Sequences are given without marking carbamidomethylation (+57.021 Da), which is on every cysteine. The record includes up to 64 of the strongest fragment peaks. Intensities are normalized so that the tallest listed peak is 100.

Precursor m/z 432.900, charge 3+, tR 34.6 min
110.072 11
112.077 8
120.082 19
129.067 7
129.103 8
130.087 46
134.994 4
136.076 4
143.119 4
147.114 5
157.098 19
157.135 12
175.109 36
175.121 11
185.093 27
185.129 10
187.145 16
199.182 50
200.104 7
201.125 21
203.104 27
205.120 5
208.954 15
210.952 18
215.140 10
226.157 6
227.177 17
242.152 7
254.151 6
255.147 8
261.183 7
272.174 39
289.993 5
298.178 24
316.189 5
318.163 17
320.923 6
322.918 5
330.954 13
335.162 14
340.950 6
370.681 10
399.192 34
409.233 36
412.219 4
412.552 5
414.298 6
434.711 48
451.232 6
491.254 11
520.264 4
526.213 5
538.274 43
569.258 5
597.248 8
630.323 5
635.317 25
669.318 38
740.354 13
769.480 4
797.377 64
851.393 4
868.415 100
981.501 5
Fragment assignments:
m/z 175.12: y1 +R
m/z 272.17: y2 +P
m/z 409.23: y3 +H
m/z 205.12: y3++
m/z 538.27: y4 +E
m/z 669.32: y5 +M
m/z 335.16: y5++
m/z 740.35: y6 +A
m/z 370.68: y6++
m/z 797.38: y7 +G
m/z 399.19: y7++
m/z 868.42: y8 +A
m/z 434.71: y8++
m/z 981.50: y9 +I
m/z 491.25: y9++
m/z 203.10: b2 +TT
m/z 316.19: b3 +L
m/z 255.15: y2-NH3
m/z 520.26: y4-H2O
m/z 851.39: y8-NH3
m/z 185.09: b2-H2O
m/z 298.18: b3-H2O
m/z 175.11: a2
m/z 129.07: internal-AG
m/z 157.14: internal-IA-CO
m/z 185.13: internal-IA
m/z 187.15: internal-TL-CO
m/z 199.18: internal-LI-CO
m/z 200.10: internal-AGA
m/z 215.14: internal-TL
m/z 227.18: internal-LI
m/z 242.15: internal-IAG
m/z 110.07: imm. H
Top candidate: TTLIAGAMEHPR (confident, 99%)
Mods: none
Chemical formula: C55H93N17O17S
Theoretical neutral mass: 1295.6656 Da
Intensity explained: 70%
Neutral mass: 1295.678 Da
Order taken from the database: none

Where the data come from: Sample organism: Homo sapiens. Proteins were cut into peptides with trypsin. Frag. method: HCD.